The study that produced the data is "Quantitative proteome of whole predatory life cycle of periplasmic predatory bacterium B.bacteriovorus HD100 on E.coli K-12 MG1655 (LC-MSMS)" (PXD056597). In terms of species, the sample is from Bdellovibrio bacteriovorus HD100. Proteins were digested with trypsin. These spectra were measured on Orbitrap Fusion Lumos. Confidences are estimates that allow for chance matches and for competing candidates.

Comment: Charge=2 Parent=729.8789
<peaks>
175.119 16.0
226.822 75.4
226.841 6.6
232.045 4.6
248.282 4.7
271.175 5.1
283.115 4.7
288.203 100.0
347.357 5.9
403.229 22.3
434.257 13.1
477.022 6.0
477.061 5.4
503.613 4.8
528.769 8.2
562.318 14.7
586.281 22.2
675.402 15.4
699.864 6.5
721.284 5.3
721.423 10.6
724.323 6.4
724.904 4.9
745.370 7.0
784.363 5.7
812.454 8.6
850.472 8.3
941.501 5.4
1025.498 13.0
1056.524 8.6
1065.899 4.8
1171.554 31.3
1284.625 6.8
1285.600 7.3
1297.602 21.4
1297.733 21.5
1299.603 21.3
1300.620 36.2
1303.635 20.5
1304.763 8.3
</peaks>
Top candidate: [+304.2071]-EQIHEDDIR
Probability correct: 0.99
Alternatives: none
Formula: C55[13C]7H100N16[15N]2O22
Calculated mass: 1457.7435 Da
Intensity explained: 49%
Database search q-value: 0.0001
Neutral mass: 1457.743 Da
Assigned peaks: y1 at 175.119, y2-NH3 at 271.175, y2 at 288.203, y3 at 403.229, b1 at 434.257, b6²⁺ at 528.769, b2 at 562.318, b7²⁺ at 586.281, b3 at 675.402, y6 at 784.363, b4 at 812.454, b5 at 941.501, y8 at 1025.498, b6 at 1056.524, b7 at 1171.554, b8 at 1284.625